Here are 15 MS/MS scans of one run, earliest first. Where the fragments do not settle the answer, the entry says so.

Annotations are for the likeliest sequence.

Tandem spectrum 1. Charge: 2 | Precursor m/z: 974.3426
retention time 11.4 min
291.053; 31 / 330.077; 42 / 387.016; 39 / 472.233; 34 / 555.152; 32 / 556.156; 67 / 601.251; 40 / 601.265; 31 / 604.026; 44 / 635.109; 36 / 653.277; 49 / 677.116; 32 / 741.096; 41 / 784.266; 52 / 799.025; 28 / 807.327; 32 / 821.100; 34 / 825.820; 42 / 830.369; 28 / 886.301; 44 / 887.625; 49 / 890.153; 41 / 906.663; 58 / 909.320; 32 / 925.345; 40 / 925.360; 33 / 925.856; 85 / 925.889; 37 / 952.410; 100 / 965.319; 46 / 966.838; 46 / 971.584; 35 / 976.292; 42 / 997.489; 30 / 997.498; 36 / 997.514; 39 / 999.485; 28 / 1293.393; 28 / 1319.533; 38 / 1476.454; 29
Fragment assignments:
* 601.251 = b6
* 925.345 = parent-H3PO4++
* 965.319 = parent-H2O++
* 1476.454 = y12
Proposed sequence: NNTAAETEDDES[Phospho]DGEDR
Confidence: tentative

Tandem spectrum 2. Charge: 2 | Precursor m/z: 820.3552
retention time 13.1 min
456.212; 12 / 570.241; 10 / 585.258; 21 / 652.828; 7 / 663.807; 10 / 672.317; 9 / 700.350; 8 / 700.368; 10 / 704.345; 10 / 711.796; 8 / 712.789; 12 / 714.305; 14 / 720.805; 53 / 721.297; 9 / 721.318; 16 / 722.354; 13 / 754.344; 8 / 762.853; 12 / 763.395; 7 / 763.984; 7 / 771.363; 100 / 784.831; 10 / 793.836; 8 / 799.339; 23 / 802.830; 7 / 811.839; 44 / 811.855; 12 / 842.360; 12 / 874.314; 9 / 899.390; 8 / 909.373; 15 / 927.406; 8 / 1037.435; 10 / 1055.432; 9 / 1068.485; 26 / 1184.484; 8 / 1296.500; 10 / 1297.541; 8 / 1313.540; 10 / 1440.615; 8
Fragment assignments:
* 456.212 = b4
* 585.258 = b5
* 700.368 = y7-H3PO4
* 711.796 = y12-H2O++
* 714.305 = b6
* 720.805 = y12++
* 771.363 = parent-H3PO4++
* 784.831 = y13++
* 811.839 = parent-NH3++
* 842.360 = b7
* 899.390 = b8
* 909.373 = y8-NH3
* 1037.435 = y9-H2O
* 1055.432 = y9
* 1184.484 = y10
* 1440.615 = y12
Proposed sequence: AQQQEEQGS[Phospho]VNDVK
Confidence: confident
Modifications: phosphorylation on S9
Calculated mass: 1638.6887 Da
Bonds covered: 7 of 13
Order not fixed by the main ion series: S9-K14

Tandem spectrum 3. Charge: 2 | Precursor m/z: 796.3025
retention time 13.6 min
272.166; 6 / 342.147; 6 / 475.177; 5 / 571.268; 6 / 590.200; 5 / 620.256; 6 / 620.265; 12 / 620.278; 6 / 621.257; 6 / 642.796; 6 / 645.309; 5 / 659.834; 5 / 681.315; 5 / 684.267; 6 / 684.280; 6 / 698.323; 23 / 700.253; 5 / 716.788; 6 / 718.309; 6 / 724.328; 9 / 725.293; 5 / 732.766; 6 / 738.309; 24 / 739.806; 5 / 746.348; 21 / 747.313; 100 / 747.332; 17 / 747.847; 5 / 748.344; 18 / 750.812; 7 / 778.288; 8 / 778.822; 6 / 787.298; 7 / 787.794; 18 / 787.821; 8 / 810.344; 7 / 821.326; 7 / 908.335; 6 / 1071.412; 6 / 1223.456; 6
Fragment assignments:
* 571.268 = y11-H3PO4++
* 590.200 = b7-H2O
* 620.265 = y11++
* 684.267 = y6
* 700.253 = b14-H2O++
* 747.313 = parent-H3PO4++
* 787.298 = parent-H2O++
* 787.794 = parent-NH3++
* 810.344 = b9-H3PO4
* 821.326 = y7
* 908.335 = b9
* 1071.412 = y9
Proposed sequence: AGGS[Phospho]PASYHGSTS[Phospho]PR
Confidence: leaning
Also possible: AGGS[Phospho]PASYHGS[Phospho]TSPR [doubtful]; AGGS[Phospho]PASYHGST[Phospho]SPR [doubtful]

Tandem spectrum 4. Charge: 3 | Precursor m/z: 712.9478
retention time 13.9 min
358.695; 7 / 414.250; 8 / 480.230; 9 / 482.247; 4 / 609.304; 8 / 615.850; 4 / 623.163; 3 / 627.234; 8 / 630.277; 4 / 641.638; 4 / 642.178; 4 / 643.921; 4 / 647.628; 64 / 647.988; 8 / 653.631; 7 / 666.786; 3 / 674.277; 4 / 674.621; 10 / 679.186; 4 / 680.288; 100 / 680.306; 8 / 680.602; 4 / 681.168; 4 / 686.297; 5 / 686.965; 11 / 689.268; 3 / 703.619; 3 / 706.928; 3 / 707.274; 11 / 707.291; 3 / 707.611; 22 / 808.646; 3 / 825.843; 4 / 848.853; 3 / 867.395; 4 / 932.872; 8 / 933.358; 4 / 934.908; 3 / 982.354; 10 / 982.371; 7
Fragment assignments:
* 414.250 = b4
* 480.230 = y8++
* 627.234 = y15+++
* 666.786 = y11++
* 680.288 = parent-H3PO4+++
* 689.268 = y17+++
* 706.928 = parent-H2O+++
* 707.274 = parent-NH3+++
* 707.291 = b7-H3PO4
* 707.611 = parent-NH3+++ iso1
* 932.872 = b17-H3PO4++
Proposed sequence: ASVRGS[Phospho]S[Phospho]EEDEDARTPDR
Confidence: doubtful
Also possible: AS[Phospho]VRGSS[Phospho]EEDEDARTPDR [doubtful]; AS[Phospho]VRGS[Phospho]SEEDEDARTPDR [doubtful]

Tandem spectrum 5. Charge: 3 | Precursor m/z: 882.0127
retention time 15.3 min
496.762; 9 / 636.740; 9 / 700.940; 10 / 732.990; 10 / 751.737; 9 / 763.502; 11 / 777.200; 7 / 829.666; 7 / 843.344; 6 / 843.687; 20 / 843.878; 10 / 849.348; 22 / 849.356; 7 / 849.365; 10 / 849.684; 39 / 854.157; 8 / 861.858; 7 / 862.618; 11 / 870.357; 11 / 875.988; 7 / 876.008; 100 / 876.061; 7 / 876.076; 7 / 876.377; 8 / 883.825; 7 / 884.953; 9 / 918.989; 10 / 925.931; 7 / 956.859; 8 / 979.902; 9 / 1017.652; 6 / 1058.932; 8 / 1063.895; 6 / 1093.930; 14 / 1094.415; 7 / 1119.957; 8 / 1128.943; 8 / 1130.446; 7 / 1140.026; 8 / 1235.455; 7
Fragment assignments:
* 849.348 = parent-H3PO4+++
* 849.684 = parent-H3PO4+++ iso1
* 861.858 = y15-H3PO4++
* 876.008 = parent-H2O+++
* 1063.895 = b20++
* 1093.930 = y19++
* 1128.943 = b22-H3PO4++
* 1235.455 = b23++
Proposed sequence: EGEAAGGDHETESTS[Phospho]DKETDIDDR
Confidence: doubtful
Also possible: EGEAAGGDHETESTSDKET[Phospho]DIDDR [doubtful]; EGEAAGGDHETES[Phospho]TSDKETDIDDR [doubtful]; EGEAAGGDHET[Phospho]ESTSDKETDIDDR [doubtful]

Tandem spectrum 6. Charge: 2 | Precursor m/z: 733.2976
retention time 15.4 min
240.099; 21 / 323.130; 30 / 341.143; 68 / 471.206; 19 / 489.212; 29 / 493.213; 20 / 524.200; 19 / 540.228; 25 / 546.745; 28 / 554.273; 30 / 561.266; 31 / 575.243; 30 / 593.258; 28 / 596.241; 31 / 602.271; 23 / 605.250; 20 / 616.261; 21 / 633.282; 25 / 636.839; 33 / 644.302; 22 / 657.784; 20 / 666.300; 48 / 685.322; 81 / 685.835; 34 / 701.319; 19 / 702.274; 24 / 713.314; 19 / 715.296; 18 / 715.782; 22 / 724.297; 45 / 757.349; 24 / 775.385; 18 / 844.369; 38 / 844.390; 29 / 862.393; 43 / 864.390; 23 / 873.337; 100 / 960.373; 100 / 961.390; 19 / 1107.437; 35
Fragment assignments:
* 240.099 = b2-H2O
* 341.143 = b3-H2O
* 575.243 = b5-H2O
* 593.258 = b5
* 596.241 = y11-NH3++
* 724.297 = parent-H2O++
* 862.393 = y9-H3PO4
* 873.337 = y8
* 960.373 = y9
* 1107.437 = y10
Proposed sequence: EQTFSGGTS[Phospho]QDTK
Confidence: tentative
Also possible: EQTFSGGT[Phospho]SQDTK [doubtful]; EQTFSGGTSQDT[Phospho]K [doubtful]

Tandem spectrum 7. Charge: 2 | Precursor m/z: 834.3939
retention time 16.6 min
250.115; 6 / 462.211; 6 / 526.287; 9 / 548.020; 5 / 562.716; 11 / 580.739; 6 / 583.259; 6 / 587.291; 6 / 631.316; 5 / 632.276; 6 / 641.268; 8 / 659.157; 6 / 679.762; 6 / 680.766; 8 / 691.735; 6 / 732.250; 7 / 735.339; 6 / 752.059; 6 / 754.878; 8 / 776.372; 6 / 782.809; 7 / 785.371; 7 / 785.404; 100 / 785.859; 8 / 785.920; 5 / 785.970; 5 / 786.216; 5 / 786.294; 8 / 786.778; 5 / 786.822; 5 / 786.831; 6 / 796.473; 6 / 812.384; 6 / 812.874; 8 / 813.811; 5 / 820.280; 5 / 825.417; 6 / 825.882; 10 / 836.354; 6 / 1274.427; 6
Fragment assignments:
* 526.287 = b5
* 587.291 = y11-H3PO4++
* 735.339 = y13++
* 785.404 = parent-H3PO4++
* 825.882 = parent-NH3++
Proposed sequence: TPVVESARPNS[Phospho]TSSR
Confidence: doubtful
Also possible: TPVVES[Phospho]ARPNSTSSR [doubtful]; TPVVESARPNSTS[Phospho]SR [doubtful]; TPVVESARPNSTSS[Phospho]R [doubtful]

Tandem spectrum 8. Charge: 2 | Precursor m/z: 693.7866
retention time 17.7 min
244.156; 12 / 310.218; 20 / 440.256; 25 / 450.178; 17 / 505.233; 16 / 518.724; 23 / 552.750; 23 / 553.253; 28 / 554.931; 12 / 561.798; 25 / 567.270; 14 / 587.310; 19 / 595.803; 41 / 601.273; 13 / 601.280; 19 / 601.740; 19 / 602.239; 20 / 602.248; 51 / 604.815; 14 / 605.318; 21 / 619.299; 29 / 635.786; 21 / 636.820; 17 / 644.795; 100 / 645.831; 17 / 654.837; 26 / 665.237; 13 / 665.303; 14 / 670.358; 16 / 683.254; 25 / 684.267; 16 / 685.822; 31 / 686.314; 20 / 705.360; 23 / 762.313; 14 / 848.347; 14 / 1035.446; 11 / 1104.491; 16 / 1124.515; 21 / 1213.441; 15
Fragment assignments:
* 440.256 = y4
* 552.750 = y10-H3PO4++
* 553.253 = y10-H3PO4++ iso1
* 601.280 = y11-H3PO4++
* 601.740 = y10++
* 602.239 = y10++ iso1
* 644.795 = parent-H3PO4++
* 665.237 = b6-H2O
* 683.254 = b6
* 686.314 = y6-H2O
* 1104.491 = y10-H3PO4
Proposed sequence: SPPS[Phospho]PHPS[Phospho]PPAR
Confidence: fairly confident
Modifications: phosphorylation on S4 and phosphorylation on S8
Calculated mass: 1385.5530 Da
Bonds covered: 3 of 11
Order not fixed by the main ion series: S1-P2, P3-H6, P7-S8, P9-R12

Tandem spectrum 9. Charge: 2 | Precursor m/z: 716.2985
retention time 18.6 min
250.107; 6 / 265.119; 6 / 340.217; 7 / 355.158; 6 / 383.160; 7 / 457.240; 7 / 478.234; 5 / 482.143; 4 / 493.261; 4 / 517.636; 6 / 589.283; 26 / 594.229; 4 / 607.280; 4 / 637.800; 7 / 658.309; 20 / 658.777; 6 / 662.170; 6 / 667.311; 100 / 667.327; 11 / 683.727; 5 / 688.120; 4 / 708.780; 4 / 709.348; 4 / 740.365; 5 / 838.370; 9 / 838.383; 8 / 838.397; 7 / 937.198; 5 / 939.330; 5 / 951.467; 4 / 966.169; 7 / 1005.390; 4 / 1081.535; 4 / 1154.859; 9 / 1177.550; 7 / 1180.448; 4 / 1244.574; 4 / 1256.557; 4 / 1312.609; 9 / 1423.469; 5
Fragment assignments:
* 383.160 = b4-H3PO4
* 493.261 = y5
* 589.283 = y11++
* 594.229 = b5
* 667.311 = parent-H3PO4++
* 709.348 = y7
* 838.383 = y8
* 939.330 = b8
* 951.467 = y9
* 1177.550 = y11
* 1180.448 = b11-H2O
Proposed sequence: SS[Phospho]PELEDTATSSK
Confidence: tentative
Also possible: S[Phospho]SPELEDTATSSK [doubtful]

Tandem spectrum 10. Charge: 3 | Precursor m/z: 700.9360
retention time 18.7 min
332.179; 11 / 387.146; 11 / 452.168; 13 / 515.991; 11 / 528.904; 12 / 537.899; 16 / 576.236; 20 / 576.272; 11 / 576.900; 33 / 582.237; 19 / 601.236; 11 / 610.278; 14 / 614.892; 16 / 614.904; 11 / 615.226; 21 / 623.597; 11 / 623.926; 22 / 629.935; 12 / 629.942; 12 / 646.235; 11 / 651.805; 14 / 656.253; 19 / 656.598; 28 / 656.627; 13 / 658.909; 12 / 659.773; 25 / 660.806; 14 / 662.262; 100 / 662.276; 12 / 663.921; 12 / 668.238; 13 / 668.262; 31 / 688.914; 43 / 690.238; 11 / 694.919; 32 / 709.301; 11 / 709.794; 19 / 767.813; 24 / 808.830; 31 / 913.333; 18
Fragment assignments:
* 387.146 = b3
* 614.904 = y15+++
* 660.806 = y12-H3PO4++
* 694.919 = parent-H2O+++
* 709.794 = y12++
* 808.830 = y14-H3PO4++
* 913.333 = y15-NH3++
Proposed sequence: EEQT[Phospho]DTSDGESVT[Phospho]HHIR
Confidence: doubtful
Also possible: EEQT[Phospho]DTSDGES[Phospho]VTHHIR [doubtful]; EEQTDTSDGES[Phospho]VT[Phospho]HHIR [doubtful]; EEQT[Phospho]DTS[Phospho]DGESVTHHIR [doubtful]

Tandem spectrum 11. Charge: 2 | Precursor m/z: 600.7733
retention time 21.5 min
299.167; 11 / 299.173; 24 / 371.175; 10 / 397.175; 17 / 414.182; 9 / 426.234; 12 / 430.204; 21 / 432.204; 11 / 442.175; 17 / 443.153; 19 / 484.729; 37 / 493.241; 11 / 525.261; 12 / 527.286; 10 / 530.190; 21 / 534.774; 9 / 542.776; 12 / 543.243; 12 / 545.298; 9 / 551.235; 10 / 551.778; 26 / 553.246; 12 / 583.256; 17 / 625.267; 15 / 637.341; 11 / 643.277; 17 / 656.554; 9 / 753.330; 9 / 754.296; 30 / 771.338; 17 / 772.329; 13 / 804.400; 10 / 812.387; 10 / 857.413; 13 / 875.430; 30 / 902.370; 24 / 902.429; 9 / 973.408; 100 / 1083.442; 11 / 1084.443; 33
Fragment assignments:
* 299.173 = b3
* 430.204 = b4
* 432.204 = y4-H3PO4
* 443.153 = y3
* 530.190 = y4
* 545.298 = y5-H3PO4
* 551.235 = y9++
* 551.778 = parent-H3PO4++
* 625.267 = y5-H2O
* 643.277 = y5
* 753.330 = y6-H2O
* 754.296 = y6-NH3
* 771.338 = y6
* 804.400 = y7-H3PO4
* 875.430 = y8-H3PO4
* 902.370 = y7
* 973.408 = y8
* 1083.442 = y9-H2O
* 1084.443 = y9-NH3
Proposed sequence: VQAMQISS[Phospho]EK
Confidence: leaning
Also possible: VQAMQIS[Phospho]SEK [doubtful]

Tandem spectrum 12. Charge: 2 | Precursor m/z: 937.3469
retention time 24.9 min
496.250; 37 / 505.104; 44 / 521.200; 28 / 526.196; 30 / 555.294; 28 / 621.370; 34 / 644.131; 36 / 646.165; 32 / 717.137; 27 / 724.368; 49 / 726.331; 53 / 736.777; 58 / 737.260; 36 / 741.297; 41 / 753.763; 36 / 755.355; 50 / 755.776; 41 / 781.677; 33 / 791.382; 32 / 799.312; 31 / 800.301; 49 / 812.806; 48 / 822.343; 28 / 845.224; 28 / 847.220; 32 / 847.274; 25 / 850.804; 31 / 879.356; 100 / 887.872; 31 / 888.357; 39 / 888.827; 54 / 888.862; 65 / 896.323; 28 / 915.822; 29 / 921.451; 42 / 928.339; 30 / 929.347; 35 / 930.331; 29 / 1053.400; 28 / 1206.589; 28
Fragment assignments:
* 496.250 = y4
* 755.776 = y13++
* 888.357 = parent-H3PO4++
* 888.862 = parent-H3PO4++ iso1
* 928.339 = parent-H2O++
Proposed sequence: FESC[Carbamidomethyl]S[Phospho]SDEEGGLYEGK
Confidence: doubtful
Also possible: FESC[Carbamidomethyl]SS[Phospho]DEEGGLYEGK [doubtful]; FES[Phospho]C[Carbamidomethyl]SSDEEGGLYEGK [doubtful]; FESC[Carbamidomethyl]SSDEEGGLY[Phospho]EGK [doubtful]

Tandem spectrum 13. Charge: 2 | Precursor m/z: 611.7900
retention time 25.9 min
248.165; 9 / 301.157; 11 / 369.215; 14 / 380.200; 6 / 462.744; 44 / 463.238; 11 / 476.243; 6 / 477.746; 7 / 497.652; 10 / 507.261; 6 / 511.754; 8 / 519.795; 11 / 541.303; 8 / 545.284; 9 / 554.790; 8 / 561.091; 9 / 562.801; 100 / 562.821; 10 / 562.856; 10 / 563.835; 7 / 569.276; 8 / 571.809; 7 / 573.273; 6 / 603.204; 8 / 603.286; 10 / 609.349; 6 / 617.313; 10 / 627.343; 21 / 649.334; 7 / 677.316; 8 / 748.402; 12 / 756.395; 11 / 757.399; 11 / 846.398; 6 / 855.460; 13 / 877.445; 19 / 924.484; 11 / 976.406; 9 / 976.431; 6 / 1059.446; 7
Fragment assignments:
* 248.165 = y2
* 369.215 = b4-H3PO4
* 462.744 = y8-H3PO4++
* 562.801 = parent-H3PO4++
* 603.286 = parent-NH3++
* 627.343 = y5
* 748.402 = b7-H3PO4
* 756.395 = y6
* 855.460 = y7
* 877.445 = b8-H3PO4
* 924.484 = y8-H3PO4
Proposed sequence: SLS[Phospho]VEHLETK
Confidence: fairly confident
Also possible: S[Phospho]LSVEHLETK [doubtful]
Modifications: phosphorylation on S3
Calculated mass: 1221.5642 Da
Bonds covered: 4 of 9
Order not fixed by the main ion series: S1-S3, H6-E8, T9-K10

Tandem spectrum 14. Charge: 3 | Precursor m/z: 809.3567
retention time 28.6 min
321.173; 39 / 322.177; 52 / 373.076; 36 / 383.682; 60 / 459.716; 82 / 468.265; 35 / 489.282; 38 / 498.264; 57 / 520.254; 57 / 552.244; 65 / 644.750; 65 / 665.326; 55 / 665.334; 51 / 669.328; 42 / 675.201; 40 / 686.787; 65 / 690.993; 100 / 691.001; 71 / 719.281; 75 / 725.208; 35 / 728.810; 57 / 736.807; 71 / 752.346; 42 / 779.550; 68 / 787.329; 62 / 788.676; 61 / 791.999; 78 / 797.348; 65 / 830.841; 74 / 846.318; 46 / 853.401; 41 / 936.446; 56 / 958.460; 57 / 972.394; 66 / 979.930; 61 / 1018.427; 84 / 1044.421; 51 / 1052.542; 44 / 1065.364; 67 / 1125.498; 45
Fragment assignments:
* 321.173 = y3
* 383.682 = b7++
* 552.244 = b5
* 665.326 = b6
* 736.807 = y12++
* 787.329 = y13++
* 830.841 = y14++
* 853.401 = b8
* 936.446 = b9-H2O
* 1044.421 = b18-H2O++
Proposed sequence: HGDEIITSTTSNY[Phospho]ETQTFSSK
Confidence: tentative
Also possible: HGDEIITSTTSNYET[Phospho]QTFSSK [doubtful]; HGDEIITSTTS[Phospho]NYETQTFSSK [doubtful]

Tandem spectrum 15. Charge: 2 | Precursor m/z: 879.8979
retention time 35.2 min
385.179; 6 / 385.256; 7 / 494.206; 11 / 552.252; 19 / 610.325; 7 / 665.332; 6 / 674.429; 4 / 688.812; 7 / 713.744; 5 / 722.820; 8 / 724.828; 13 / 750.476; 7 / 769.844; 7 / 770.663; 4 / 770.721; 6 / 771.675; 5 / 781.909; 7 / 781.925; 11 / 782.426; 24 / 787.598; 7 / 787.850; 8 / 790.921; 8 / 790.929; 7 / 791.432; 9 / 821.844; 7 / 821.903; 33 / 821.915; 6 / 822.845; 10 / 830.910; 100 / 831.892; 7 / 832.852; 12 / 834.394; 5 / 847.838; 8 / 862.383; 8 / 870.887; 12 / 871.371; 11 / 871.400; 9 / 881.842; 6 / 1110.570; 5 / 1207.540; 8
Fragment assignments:
* 385.179 = b4
* 385.256 = y3
* 552.252 = y4
* 610.325 = y10-H3PO4++
* 665.332 = y5
* 787.850 = y13++
* 830.910 = parent-H3PO4++
* 870.887 = parent-H2O++
* 871.371 = parent-NH3++
* 1207.540 = b11
Proposed sequence: SPAEGS[Phospho]ERLSLS[Phospho]PLR
Confidence: tentative
Also possible: S[Phospho]PAEGSERLSLS[Phospho]PLR [doubtful]; SPAEGSERLS[Phospho]LS[Phospho]PLR [doubtful]

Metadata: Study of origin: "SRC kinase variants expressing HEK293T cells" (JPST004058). organism=Homo sapiens. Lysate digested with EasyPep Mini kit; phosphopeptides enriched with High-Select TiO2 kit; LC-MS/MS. Sample details: strain: HEK293T; material: cell lysate; extract: TiO2 phosphopeptide enrichment. Digestion protease: trypsin.